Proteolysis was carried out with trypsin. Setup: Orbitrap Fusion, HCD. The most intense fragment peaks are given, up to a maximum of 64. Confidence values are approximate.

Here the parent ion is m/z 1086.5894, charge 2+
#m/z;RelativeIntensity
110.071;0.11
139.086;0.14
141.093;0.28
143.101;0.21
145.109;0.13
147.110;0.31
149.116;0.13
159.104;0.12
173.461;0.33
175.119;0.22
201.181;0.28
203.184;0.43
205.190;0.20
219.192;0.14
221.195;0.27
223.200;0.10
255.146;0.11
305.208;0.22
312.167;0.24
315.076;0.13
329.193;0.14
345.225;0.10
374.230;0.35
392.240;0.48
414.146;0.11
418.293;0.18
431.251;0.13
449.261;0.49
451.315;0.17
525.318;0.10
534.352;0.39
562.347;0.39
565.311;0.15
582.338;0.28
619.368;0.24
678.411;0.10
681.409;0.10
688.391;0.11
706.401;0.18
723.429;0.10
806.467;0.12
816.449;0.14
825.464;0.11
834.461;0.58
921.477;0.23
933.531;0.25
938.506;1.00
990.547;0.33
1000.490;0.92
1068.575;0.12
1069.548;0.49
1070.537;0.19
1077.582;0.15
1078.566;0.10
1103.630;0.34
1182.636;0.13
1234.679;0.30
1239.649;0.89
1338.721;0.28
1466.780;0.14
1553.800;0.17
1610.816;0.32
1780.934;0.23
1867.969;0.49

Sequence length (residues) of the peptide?
The peptide has 20 residues.

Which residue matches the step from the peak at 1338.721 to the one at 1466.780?
The spacing comes out at 128.059. That corresponds to glutamine (Q), residue mass 128.059.

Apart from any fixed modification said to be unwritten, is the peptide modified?
Yes. Modification entry: an iTRAQ 8-plex tag on the N-terminus and oxidation on P11.

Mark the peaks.
y1+ (175.119), y2-NH3+ (255.146), y3-NH3+ (312.167), y3+ (329.193), b1+ (392.240), b2-H2O+ (431.251), b2+ (449.261), y5+ (525.318), a3+ (534.352), b3+ (562.347), y6-NH3+ (565.311), y6+ (582.338), b4+ (619.368), a5+ (678.411), y7+ (681.409), b5-H2O+ (688.391), b5+ (706.401), a6+ (806.467), b6-H2O+ (816.449), y9+ (825.464), b6+ (834.461), y10-NH3+ (921.477), b7+ (933.531), y10+ (938.506), b8+ (990.547), y11+ (1069.548), p-H2O++ (1077.582), b9+ (1103.630), y12+ (1182.636), b10+ (1234.679), y13+ (1239.649), y14+ (1338.721), y15+ (1466.780), y16+ (1553.800), y17+ (1610.816), y19+ (1780.934)

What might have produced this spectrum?
[iTRAQ8plex]-SGLGSQVGLMP[Oxidation]GSVGPVGPR [0.99]

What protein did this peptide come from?
Collagen type V alpha 2 chain (COL5A2, A0A8D0XNT6), residues 202 to 221 (not unique: other genes encoding it, 8).

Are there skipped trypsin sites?
Missed sites: 0.